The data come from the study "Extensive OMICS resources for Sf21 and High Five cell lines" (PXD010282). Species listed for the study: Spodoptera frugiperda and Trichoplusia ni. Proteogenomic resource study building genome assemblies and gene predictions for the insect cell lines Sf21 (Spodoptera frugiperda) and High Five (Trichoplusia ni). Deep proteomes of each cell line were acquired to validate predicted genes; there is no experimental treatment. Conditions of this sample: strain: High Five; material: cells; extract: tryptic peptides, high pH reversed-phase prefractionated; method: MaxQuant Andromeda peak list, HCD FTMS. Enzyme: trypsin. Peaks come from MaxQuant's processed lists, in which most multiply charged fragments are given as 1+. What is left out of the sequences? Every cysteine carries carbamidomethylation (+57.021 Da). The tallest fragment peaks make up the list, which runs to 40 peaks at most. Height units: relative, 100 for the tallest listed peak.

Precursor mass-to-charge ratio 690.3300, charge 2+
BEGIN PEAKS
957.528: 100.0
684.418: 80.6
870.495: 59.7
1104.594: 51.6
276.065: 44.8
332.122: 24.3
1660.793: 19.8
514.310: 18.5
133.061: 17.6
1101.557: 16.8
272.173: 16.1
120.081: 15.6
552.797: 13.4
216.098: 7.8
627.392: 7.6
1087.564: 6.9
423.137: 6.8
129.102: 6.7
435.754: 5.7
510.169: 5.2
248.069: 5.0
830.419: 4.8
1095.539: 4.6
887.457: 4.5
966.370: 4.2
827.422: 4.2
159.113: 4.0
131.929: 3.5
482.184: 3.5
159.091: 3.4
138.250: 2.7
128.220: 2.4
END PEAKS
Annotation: y2 +PR = 272.173, y4 +NK = 514.310, y5 +I = 627.392, y6 +G = 684.418, y7 +W = 870.495, y7++ = 435.754, y8 +S = 957.528, y9 +F = 1104.594, y9++ = 552.797, b2 +DC = 276.065, b3 +F = 423.137, b4 +S = 510.169, y9-NH3 = 1087.564, a2 = 248.069, imm F = 120.081, imm W = 159.091
Proposed peptides:
#1 DCFSWGINKPR: 0.99
Mass error: +0.2 ppm; Explained intensity: 77%; Bonds covered: 7 of 10; Organism: Trichoplusia ni; Precursor neutral mass: 1378.645 Da; Order taken from the database: D1-C2, N8-K9, P10-R11